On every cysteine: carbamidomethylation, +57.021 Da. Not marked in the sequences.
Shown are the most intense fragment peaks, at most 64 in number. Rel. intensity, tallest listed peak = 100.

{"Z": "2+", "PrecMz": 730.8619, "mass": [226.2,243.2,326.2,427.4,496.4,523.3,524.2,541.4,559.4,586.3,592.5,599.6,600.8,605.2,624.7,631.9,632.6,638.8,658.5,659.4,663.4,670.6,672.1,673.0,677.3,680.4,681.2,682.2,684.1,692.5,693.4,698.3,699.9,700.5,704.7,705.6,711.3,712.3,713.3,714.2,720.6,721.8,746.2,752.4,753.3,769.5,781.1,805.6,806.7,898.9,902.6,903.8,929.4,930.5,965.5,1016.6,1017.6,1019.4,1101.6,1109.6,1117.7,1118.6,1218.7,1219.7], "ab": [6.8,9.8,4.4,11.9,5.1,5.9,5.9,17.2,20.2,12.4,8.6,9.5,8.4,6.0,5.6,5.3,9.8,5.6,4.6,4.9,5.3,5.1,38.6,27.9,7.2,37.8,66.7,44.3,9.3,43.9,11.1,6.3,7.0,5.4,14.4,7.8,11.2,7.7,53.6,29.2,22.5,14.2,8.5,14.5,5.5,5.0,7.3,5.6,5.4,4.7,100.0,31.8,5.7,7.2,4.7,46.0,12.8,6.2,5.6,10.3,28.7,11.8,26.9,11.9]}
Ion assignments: b2 (243.2) | b3-H2O (326.2) | b4-H2O (427.4) | y4 (496.4) | b5-H2O (541.4) | b5 or y10++ (559.4) | y6 (692.5) | y6 isotope (693.4) | b7-NH3 (752.4) | b7-NH3 isotope (753.3) | b7 (769.5) | y7 (805.6) | y8 (902.6) | y8 isotope (903.8) | b9 (965.5) | y9 (1016.6) | y9 isotope (1017.6) | y10 (1117.7) | y10 isotope (1118.6) | y11 (1218.7) | y11 isotope (1219.7)
Putative peptide: NQTTNPLPVAT(ph)PK - confident
Mods: phosphorylation on T11
Chemical formula: C60H102N17O23P
Calculated mass: 1459.7072 Da
Mass error: +1.4 ppm
Share of listed intensity explained: 42%
Cleavages seen: 7 of 12
Neutral mass: 1459.709 Da
Residues whose order the peaks leave open: N1-Q2, P8-V9, A10-K13

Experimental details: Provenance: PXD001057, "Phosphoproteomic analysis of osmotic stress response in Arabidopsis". Taxonomy: Arabidopsis thaliana. The sample: strain: Columbia-0; genotype: wild type; time: 10 d growth, 5 min treatment; medium: modified Murashige and Skoog liquid medium with 1% sucrose; extract: soluble fraction, phosphopeptides enriched by TiO2; fraction: SCX fraction 5. Instrument = LTQ Orbitrap. Fragment m/z values are accurate only to about 0.5.